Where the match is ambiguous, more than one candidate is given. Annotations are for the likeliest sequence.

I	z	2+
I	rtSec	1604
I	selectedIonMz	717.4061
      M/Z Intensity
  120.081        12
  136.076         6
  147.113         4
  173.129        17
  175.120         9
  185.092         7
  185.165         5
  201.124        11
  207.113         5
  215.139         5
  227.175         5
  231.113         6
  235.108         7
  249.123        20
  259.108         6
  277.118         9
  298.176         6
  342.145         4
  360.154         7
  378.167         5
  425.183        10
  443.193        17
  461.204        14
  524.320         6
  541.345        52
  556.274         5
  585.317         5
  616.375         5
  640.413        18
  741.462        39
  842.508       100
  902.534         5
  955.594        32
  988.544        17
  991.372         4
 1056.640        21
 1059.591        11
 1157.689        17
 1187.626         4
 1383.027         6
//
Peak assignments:
m/z 175.120: y1
m/z 541.345: y5
m/z 640.413: y6
m/z 741.462: y7
m/z 842.508: y8
m/z 955.594: y9
m/z 1056.640: y10
m/z 1157.689: y11
m/z 277.118: b2
m/z 378.167: b3
m/z 524.320: y5-NH3
m/z 259.108: b2-H2O
m/z 360.154: b3-H2O
m/z 461.204: b4-H2O
m/z 249.123: a2
m/z 173.129: internal-TV-CO
m/z 201.124: internal-TV
m/z 215.139: internal-TL
m/z 298.176: internal-TVP
m/z 120.081: immonium F
First choice: EFTTLTTVPGVIR (near certain, 99%)
PTMs: none
Molecular formula: C65H108N16O20
Calculated monoisotopic mass: 1432.7926 Da
Error: +3.5 ppm
Source protein: Developmentally-regulated GTP-binding protein 1 (DRG1, Q9Y295)
Residues: 95-107
Order not shown by the fragments: E1-F2, P9-I12

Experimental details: In terms of species, the sample is from Homo sapiens. The sample: run type: fraction series; strain: HEK293; material: cells; fraction: 13. Fragmentation was done with HCD.